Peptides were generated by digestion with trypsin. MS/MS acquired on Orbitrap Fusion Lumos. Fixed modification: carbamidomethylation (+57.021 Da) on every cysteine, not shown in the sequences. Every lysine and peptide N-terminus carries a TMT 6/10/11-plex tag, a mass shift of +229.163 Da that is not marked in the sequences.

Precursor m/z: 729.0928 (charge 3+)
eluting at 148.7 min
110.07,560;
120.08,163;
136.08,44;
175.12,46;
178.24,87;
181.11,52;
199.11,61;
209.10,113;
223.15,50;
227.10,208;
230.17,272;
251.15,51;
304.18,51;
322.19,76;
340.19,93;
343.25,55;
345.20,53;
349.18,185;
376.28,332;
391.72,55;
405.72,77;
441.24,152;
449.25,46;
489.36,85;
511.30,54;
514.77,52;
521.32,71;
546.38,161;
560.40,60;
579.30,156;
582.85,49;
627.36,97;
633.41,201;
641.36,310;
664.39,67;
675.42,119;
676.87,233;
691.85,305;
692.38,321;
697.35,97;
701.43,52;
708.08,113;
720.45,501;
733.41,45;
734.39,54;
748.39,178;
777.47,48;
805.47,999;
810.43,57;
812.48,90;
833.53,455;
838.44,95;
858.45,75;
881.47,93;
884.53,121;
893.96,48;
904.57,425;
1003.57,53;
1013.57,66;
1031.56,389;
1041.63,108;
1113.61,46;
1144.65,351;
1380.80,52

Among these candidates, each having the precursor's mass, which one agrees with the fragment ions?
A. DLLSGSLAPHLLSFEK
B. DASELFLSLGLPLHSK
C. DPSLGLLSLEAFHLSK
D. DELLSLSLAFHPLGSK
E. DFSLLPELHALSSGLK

E (DFSLLPELHALSSGLK).

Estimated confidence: very strong
Peak identities: H immonium 110.07, F immonium 120.08, int(HA-CO) 181.11, int(PE-CO) 199.11, int(HA) 209.10, int(LH-CO) 223.15, int(PE) 227.10, cleaved tag 230.17, int(LH) 251.15, int(LHA) 322.19, int(LPE) 340.19, b1 345.20, y1 376.28, y2 489.36, y8(2+) 521.32, y3 546.38, b3 579.30, y4 633.41, b9(2+) 641.36, a4 664.39, b10(2+) 676.87, b4 692.38, y5 720.45, b11(2+) 733.41, a5 777.47, b5 805.47, y6 833.53, y7 904.57, a7 1003.57, b7 1031.56, y8 1041.63, b8 1144.65, y11 1380.80